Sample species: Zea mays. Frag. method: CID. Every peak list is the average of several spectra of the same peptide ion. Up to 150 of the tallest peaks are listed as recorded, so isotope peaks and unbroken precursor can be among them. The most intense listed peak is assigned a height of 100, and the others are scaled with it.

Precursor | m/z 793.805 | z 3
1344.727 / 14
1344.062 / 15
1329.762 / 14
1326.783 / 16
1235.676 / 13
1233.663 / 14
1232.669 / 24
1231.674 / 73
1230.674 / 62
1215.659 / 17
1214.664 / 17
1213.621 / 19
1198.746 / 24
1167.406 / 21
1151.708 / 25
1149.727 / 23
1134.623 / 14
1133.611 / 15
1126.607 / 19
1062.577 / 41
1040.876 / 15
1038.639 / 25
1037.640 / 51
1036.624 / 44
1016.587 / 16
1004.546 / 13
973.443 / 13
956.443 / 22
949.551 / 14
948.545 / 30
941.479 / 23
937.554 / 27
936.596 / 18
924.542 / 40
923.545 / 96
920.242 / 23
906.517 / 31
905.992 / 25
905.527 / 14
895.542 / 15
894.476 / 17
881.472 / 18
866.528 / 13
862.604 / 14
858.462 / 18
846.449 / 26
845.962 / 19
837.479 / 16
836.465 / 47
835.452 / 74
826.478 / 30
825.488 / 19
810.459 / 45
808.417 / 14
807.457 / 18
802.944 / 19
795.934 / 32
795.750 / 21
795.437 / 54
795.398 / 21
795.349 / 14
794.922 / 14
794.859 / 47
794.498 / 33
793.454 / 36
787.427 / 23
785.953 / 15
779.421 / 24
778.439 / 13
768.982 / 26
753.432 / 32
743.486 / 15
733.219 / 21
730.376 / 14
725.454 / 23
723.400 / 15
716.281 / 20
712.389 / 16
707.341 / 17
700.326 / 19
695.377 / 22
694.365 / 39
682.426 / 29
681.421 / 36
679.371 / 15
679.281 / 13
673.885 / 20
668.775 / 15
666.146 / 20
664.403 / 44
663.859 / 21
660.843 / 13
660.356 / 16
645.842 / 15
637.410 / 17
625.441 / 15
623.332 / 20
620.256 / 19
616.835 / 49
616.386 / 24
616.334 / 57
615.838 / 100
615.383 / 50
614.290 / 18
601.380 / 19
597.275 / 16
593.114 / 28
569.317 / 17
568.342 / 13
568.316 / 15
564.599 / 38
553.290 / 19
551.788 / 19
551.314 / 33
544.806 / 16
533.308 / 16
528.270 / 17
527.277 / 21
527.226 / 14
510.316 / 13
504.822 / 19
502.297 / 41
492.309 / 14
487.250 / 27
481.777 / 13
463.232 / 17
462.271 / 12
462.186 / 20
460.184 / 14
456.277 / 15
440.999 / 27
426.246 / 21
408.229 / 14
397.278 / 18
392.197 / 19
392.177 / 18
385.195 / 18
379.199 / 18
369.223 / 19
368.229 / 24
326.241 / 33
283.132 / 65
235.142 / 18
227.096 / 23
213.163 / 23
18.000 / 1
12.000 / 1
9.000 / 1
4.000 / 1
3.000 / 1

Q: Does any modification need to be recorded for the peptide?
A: No.

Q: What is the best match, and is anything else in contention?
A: LVLAGNLIEIIPANIGYLQNLK (prob. 99%)

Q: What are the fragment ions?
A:
ion	m/z
b2+	213.163
int PAN	283.132
b3+	326.241
b4+	397.278
y4+	502.297
b6-NH3+	551.314
b6+	568.342
y5+	615.383
y11++	615.838
y11++ iso1	616.334
y5+ iso1	616.386
y11++ iso2	616.835
y12-NH3++	663.859
b7-NH3+	664.403
b7+	681.421
b7+ iso1	682.426
y6+	778.439
y7+	835.452
y7+ iso1	836.465
y7+ iso2	837.479
a9+	895.542
b9-H2O+	905.527
y16++	906.517
b9+	923.545
b9+ iso1	924.542
y8+	948.545
y8+ iso1	949.551
b10+	1036.624
b10+ iso1	1037.640
b10+ iso2	1038.639
y9+	1062.577
y10+	1133.611
y10+ iso1	1134.623
b11+	1149.727
y11-NH3+	1213.621
y11+	1230.674
y11+ iso1	1231.674
y11+ iso2	1232.669
y11+ iso3	1233.663

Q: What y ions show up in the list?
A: y4, y5, y6, y7, y8, y9, y10, y11 and y16.

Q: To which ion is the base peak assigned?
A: m/z 615.838 is assigned as y11++, that is, the last 11 residues (PANIGYLQNLK), charge 2+.

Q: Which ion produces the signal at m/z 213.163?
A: At m/z 213.163 the ion is b2+, which denotes the first 2 residues (LV), charge 1+.